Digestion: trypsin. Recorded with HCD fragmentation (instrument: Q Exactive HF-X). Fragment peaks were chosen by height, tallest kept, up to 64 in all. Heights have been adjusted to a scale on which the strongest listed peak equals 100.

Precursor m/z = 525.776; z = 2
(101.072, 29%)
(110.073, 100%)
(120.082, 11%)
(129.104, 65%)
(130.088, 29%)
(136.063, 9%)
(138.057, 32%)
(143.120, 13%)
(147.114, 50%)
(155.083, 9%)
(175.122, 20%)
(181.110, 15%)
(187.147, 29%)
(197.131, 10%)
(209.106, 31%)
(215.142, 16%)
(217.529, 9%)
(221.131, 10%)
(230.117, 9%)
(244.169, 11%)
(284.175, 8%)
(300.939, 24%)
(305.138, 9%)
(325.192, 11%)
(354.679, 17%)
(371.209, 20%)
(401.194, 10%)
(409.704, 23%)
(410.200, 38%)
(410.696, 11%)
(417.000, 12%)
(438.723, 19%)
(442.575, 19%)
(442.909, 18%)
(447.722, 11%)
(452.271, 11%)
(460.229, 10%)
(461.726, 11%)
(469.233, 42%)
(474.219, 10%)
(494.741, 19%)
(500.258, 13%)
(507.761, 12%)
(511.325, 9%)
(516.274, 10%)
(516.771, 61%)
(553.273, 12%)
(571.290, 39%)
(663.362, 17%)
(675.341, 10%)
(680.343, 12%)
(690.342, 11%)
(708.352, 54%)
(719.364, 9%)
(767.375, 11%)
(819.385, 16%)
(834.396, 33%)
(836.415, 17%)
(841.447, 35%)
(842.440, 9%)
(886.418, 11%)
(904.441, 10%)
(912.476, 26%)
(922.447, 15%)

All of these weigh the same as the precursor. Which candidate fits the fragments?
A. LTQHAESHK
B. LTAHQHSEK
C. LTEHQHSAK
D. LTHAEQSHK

The answer is A.

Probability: 0.99
Peak assignments:
101.072	Imm-Q
110.073	Imm-H
129.104	y1-H2O
130.088	y1-NH3
147.114	y1
181.110	HA-CO internal
187.147	a2
197.131	b2-H2O
209.106	HA internal
215.142	b2
230.117	TQ internal
284.175	y2
325.192	b3-H2O
354.679	y6 2+
371.209	y3
409.704	y7-H2O 2+
410.200	y7-NH3 2+
460.229	y8-H2O 2+
469.233	y8 2+
500.258	y4
516.771	parent-H2O 2+
553.273	y5-H2O
571.290	y5
680.343	b6
690.342	y6-H2O
708.352	y6
767.375	b7
819.385	y7-NH3
836.415	y7
886.418	b8-H2O
904.441	b8